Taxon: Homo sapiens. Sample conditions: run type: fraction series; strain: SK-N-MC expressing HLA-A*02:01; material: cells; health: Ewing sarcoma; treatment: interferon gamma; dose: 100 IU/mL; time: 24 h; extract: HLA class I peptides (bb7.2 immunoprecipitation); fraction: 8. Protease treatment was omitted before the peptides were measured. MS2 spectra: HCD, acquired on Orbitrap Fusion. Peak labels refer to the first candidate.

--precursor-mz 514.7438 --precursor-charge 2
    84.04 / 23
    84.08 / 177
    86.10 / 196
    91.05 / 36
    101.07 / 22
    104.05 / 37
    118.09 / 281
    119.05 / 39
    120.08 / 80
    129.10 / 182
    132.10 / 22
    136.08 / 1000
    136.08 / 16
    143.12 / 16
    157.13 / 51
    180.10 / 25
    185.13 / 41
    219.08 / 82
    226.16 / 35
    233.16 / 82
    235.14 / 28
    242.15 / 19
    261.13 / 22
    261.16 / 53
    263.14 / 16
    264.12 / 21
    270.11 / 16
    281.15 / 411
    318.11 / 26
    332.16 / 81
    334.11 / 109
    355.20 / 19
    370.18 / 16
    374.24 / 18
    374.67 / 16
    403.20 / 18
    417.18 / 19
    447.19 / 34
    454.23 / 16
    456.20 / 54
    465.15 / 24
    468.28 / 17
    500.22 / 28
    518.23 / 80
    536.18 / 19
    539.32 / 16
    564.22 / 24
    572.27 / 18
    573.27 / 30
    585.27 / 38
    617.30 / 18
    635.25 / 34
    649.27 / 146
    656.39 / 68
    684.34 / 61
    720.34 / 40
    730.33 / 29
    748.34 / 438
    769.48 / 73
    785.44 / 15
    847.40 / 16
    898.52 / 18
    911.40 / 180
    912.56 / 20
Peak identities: 118.09 [y1 +V], 281.15 [y2 +Y], 185.13 [b2 +AL], 332.16 [b3 +M[Oxidation]], 403.20 [b4 +A], 518.23 [b5 +D], 649.27 [b6 +M], 748.34 [b7 +V], 911.40 [b8 +Y], 263.14 [y2-H2O], 454.23 [b5-CH4SO], 500.22 [b5-H2O], 585.27 [b6-CH4SO], 684.34 [b7-CH4SO], 730.33 [b7-H2O], 847.40 [b8-CH4SO], 157.13 [a2], 720.34 [a7], 219.08 [M[Oxidation]A internal], 261.13 [LM[Oxidation] internal], 318.11 [ADM internal], 334.11 [M[Oxidation]AD internal], 417.18 [ADMV internal], 447.19 [LM[Oxidation]AD internal], 465.15 [M[Oxidation]ADM internal], 86.10 [imm L/I], 104.05 [imm M], 136.08 [imm Y]
Proposed sequence: ALM[Oxidation]ADMVYV [99%]
Modifications: oxidation on M3 | Formula: C45H73N9O14S2 | Share of listed intensity explained: 72% | Bond coverage: 7 of 8 | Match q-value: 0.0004 | From protein: U5 small nuclear ribonucleoprotein 200 kDa helicase (SNRNP200, O75643) | Protein positions: 1076-1084 | Species: Homo sapiens | Observed mass: 1027.473 Da | Residues the ladder does not order: A1-L2